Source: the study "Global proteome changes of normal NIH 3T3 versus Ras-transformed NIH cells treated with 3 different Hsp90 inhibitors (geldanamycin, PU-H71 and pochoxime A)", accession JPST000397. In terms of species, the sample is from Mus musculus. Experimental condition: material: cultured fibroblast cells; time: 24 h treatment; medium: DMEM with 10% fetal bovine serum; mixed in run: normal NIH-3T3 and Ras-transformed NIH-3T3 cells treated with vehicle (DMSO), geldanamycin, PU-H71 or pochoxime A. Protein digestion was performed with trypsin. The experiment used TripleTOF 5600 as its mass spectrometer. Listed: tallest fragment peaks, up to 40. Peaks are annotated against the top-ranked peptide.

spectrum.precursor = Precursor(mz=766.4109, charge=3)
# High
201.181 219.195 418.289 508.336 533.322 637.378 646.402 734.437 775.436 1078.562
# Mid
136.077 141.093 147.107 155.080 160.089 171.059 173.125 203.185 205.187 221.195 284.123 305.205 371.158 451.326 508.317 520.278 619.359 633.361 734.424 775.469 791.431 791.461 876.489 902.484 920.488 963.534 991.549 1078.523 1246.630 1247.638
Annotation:
y1 +K(itraq8)	451.326
y2 +G	508.336
y3 +E	637.378
y4 +P	734.437
y5 +G	791.461
y6 +E	920.488
b1 +(itraq8)-L	418.289
b2 +D	533.322
b3 +I	646.402
b4 +E	775.436
b5 +T	876.489
b6 +S	963.534
b7 +D	1078.562
y3-H2O	619.359
y6-H2O	902.484
b9-H2O	1246.630
int(GP)	155.080
int(EGP)	284.123
Top candidate: (itraq8)-LDIETSDVSLEGPEGK(itraq8)
P(correct): 99%
Alternatives: nothing close
Monoisotopic mass: 2296.2259 Da; Precursor error: -6.6 ppm; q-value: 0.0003; Protein's organism: Mus musculus; Measured neutral mass: 2296.211 Da; Stretches of unproven order: V8-L10